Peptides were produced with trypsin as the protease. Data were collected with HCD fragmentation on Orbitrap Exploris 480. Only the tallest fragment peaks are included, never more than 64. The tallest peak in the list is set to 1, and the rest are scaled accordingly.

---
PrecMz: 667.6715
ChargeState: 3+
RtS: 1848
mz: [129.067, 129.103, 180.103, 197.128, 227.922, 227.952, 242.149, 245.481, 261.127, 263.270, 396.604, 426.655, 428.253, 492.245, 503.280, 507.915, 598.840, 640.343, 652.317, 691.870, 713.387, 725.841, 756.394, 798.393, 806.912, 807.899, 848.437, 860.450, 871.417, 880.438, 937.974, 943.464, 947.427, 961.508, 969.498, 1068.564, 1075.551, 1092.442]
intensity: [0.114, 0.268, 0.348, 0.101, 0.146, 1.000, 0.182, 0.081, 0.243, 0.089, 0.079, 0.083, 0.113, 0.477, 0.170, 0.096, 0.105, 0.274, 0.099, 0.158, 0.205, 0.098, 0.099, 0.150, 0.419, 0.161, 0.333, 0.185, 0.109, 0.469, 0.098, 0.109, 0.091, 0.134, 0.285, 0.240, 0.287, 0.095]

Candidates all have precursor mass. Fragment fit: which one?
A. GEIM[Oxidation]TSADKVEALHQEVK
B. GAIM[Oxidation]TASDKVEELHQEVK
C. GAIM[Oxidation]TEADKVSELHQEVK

C. Tally of matched b and y ions: 2 for A, 7 for B and 11 for C.

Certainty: 99%
Assignments:
- 129.067: b2
- 129.103: y1-H2O
- 242.149: b3
- 503.280: y4
- 598.840: y10++
- 640.343: y5
- 691.870: y12++
- 756.394: y13++
- 798.393: y14-NH3++
- 806.912: y14++
- 848.437: y15-CH4SO++
- 871.417: y15-H2O++
- 880.438: y15++
- 969.498: y8
- 1068.564: y9